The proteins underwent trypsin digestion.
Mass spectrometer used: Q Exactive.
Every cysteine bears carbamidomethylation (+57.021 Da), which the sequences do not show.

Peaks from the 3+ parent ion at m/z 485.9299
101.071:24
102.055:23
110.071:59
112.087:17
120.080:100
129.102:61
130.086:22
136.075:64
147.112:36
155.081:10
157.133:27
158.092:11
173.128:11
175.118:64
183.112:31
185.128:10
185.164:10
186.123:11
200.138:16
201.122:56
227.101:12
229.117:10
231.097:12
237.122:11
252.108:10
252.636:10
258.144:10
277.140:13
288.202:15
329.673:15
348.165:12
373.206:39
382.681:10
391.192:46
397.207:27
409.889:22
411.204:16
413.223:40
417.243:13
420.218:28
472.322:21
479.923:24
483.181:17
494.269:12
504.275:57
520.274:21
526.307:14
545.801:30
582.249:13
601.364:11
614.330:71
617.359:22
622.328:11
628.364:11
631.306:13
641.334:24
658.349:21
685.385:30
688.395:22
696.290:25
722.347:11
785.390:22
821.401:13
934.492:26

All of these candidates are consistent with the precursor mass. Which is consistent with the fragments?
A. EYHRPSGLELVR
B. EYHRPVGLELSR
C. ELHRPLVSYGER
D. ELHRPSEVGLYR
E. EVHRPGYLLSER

Choice E, EVHRPGYLLSER. b and y ions matched: 2 for A, 5 for B, 2 for C, 2 for D and 9 for E.

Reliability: 0.99
Interpreted peaks:
614.330  y10++
136.075  imm Y
175.118  y1+
110.071  imm H
504.275  y4+
201.122  a2+
391.192  y3+
545.801  y9++
934.492  y8+
641.334  b11++
479.923  precursor-H2O+++
102.055  a1+
617.359  y5+
409.889  y10+++
112.087  imm R-NH3
411.204  b7-H2O++
329.673  b6-H2O++
821.401  b7-H2O+
348.165  b3-H2O+
158.092  y1-NH3+
155.081  int(PG)
229.117  b2+
252.636  b4-H2O++
Apparently also in the isolation window: TEHDVNIQFPEK (3+, m/z 486.24): y1+ 147.112, b2+ 231.097, y3+ 373.206, b4+ 483.181, y4+ 520.274, b5+ 582.249, b6+ 696.290